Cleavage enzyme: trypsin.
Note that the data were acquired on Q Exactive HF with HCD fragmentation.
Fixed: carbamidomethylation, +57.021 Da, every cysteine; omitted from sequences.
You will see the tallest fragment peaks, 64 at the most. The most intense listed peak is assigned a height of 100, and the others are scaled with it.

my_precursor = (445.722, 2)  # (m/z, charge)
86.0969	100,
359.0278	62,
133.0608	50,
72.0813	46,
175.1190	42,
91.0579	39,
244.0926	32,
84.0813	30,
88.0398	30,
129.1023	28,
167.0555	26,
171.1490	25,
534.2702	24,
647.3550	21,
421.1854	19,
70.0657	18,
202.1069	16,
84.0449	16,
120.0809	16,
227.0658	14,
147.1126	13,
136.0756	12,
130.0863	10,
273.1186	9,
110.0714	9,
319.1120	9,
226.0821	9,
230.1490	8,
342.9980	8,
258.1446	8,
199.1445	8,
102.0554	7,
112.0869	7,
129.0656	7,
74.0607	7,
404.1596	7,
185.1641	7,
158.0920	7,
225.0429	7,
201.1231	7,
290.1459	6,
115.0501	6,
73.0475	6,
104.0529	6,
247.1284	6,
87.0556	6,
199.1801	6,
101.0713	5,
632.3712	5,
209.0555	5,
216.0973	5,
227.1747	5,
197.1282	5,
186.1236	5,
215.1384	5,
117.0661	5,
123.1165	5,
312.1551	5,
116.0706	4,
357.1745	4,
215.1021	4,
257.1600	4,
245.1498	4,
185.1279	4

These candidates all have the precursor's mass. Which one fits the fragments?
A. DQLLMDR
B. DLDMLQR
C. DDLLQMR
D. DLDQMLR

A

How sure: secure
Fragment annotation:
- 84.04: immonium Q-NH3
- 86.10: immonium L/I
- 88.04: a1
- 101.07: immonium Q
- 104.05: immonium M
- 112.09: immonium R-NH3
- 158.09: y1-NH3
- 175.12: y1
- 216.10: a2
- 226.08: b2-H2O
- 227.07: b2-NH3
- 244.09: b2
- 273.12: y2-NH3
- 290.15: y2
- 357.17: b3
- 404.16: y3-NH3
- 421.19: y3
- 534.27: y4
- 647.36: y5